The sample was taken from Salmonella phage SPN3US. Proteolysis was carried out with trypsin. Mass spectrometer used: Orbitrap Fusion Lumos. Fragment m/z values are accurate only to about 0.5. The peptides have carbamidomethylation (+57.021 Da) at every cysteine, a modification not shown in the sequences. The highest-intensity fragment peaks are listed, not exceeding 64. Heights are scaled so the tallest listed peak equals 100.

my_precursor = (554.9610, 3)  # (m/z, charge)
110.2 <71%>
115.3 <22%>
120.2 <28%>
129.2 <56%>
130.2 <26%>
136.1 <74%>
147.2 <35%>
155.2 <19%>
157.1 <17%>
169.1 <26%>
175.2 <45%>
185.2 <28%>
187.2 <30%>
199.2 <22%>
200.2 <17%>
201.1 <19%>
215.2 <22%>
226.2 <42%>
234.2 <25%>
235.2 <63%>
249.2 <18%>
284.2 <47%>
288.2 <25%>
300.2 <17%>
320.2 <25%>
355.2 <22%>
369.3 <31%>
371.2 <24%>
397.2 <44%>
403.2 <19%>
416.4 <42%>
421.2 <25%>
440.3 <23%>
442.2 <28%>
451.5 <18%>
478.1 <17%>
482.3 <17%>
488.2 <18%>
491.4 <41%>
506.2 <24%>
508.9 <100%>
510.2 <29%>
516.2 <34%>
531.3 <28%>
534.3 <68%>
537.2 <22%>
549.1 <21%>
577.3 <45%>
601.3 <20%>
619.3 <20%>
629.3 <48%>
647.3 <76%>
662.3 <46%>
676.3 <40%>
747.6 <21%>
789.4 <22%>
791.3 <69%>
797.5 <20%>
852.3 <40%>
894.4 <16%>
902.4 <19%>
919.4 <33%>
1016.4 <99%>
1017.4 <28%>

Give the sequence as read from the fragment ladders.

Precursor m/z 554.9610 at 3+ works out to 1661.861 Da neutral mass.

Take water plus a proton (19.018) as the start and read the y series from the C-terminus:
y1 175.2: +156.2 = R
y2 288.2: +113.0 = L/I
y3 416.4: +128.2 = K/Q
y4 531.3: +114.9 = D
y5 662.3: +131.0 = M
y6 791.3: +129.0 = E
y7 919.4: +128.1 = K/Q
y8 1016.4: +97.0 = P
What remains between the final y ion and the whole peptide (MH+)? 646.5 = unidentified residues

b ions read from the N-terminal end; the starting point is a proton (1.007):
b2 235.2: +234.2 = a gap that could be A + Y, or F + S, or H + P, or M(+15.99) + S
b? 421.2: +186.0 = a gap that could be W, or A + D, or E + G, or S + V
b? 534.3: +113.1 = L/I
b? 647.3: +113.0 = L/I

These singly charged ions give only part of the sequence: [234.2][186.0]LLP(K/Q)EMD(K/Q)LR. Any L could be I.

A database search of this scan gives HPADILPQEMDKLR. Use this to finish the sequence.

Gap 234.2 -> HP (234.112)
Gap 186.0 -> AD (186.064)
Calculated mass 1661.856 Da; observed 1661.861 Da.

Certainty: secure, 99%
Assignments:
y8^2	508.9
y8	1016.4
b6	647.3
imm(H)	110.2
y6	791.3
b5	534.3
b2	235.2
b6-H2O	629.3
y5	662.3
y1	175.2
y3	416.4
b5-H2O	516.2
y7	919.4
y8+i	1017.4
y4	531.3
y2	288.2
b4	421.2
a5	506.2
prec-H2O^3	549.1
b4-H2O	403.2
y1-H2O	157.1